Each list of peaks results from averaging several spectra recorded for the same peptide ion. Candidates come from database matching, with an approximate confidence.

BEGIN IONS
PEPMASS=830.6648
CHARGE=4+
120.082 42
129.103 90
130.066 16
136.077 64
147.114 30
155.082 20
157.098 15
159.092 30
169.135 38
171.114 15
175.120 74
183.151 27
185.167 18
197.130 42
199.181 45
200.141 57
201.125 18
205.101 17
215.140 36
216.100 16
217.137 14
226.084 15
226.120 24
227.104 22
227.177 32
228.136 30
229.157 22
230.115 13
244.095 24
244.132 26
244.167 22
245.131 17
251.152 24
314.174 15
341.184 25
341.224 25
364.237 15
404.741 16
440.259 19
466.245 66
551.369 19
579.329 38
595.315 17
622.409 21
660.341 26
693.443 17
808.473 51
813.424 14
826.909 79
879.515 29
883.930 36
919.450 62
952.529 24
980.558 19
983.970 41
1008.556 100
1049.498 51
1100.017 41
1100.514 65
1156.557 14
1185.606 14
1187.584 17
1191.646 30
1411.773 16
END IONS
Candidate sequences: {"ARLPLAADAEITMEANPGTVEADRFVDYQR": "99%"}
Mods: none | Formula: C143H227N41O48S | Calculated mass: 3318.6303 Da | Intensity explained: 52% | Organism: Escherichia coli | Order not shown by the fragments: A1-L5, P17-D27, Y28-Q29
Labelled peaks: 120.082 -> imm. F, 136.077 -> imm. Y, 155.082 -> internal PG, 175.120 -> y1, 197.130 -> internal IT-H2O, 201.125 -> internal TV, 215.140 -> internal IT, 314.174 -> internal AEI, 404.741 -> b8 2+, 440.259 -> b9 2+, 466.245 -> y3, 551.369 -> b5, 622.409 -> b6, 693.443 -> b7, 808.473 -> b8, 826.909 -> y14 2+, 879.515 -> b9, 883.930 -> y15 2+, 919.450 -> y16 2+, 980.558 -> a10, 983.970 -> y17 2+, 1008.556 -> b10, 1049.498 -> y18 2+, 1100.017 -> y19 2+, 1100.514 -> y19 2+ 13C, 1156.557 -> y20 2+

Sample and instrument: Taxon: Escherichia coli. Fragmented using HCD.